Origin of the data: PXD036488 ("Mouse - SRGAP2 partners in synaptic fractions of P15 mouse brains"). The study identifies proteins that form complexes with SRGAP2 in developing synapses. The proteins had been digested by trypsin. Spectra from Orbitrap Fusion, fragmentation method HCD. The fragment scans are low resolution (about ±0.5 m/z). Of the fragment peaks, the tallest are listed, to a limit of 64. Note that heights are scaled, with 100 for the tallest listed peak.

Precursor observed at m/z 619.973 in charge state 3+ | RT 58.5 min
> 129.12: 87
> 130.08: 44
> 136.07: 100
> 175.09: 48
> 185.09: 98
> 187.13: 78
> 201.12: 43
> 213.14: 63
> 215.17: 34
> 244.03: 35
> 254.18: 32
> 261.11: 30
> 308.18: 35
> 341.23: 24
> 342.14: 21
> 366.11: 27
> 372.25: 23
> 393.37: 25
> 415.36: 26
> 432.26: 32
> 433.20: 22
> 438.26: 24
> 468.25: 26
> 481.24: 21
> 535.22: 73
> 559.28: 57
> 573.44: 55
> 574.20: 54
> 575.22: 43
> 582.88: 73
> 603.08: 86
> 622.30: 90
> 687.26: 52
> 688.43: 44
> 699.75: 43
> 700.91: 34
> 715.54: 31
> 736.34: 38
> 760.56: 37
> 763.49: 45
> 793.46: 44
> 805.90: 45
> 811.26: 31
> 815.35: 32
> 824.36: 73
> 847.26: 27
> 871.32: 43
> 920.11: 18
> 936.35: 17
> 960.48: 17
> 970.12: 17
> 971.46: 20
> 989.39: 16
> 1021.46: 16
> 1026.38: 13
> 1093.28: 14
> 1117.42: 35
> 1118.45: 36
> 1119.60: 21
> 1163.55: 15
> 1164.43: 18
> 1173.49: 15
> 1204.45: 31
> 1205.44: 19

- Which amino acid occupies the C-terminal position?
  Residue: arginine (R).

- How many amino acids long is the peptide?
  The peptide has 19 residues.

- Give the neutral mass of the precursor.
  Evaluating 3 × (m/z − 1.00728) gives 1856.897 Da.

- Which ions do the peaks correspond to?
  - y1, 175.09
- b4(2+), 215.17
- y2-H2O, 254.18
- b6(2+), 308.18
- y9(2+), 432.26
- b5-H2O, 468.25
- y10(2+), 481.24
- y13(2+), 622.30
- y14(2+), 687.26
- y15(2+), 715.54
- y10, 960.48

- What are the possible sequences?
  KGDKGEPADPGPPGEPGPR (almost certain)